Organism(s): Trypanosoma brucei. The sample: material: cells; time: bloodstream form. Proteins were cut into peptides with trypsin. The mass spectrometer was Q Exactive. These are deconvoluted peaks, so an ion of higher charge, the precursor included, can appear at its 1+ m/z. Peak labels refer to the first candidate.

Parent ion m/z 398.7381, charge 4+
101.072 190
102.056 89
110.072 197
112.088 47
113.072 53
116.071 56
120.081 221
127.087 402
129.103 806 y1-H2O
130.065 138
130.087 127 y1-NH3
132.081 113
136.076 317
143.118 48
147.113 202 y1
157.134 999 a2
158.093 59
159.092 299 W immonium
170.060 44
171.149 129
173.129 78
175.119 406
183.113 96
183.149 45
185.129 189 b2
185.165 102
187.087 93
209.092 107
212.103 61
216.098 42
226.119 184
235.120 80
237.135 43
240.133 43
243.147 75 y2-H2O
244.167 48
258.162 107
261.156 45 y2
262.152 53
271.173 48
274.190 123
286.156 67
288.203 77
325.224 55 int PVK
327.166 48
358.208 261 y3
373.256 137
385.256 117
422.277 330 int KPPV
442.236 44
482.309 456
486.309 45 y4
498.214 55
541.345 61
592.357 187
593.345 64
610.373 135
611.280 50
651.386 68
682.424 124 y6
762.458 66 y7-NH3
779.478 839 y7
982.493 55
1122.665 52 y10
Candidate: AIVWTNKPPVKPNK
Reliability: 99%
Modified residues: none
Elemental formula: C75H122N20O18
Precursor mass error: -0.8 ppm
Matched intensity: 45%
Bond coverage: 8 of 13
Protein match: Uncharacterized protein (Tb09.160.5060, Q38EP6)
Location: 68-81
Species: Trypanosoma brucei
Order not fixed by the main ion series: A1-I2, V3-W4, T5-K7, P9-V10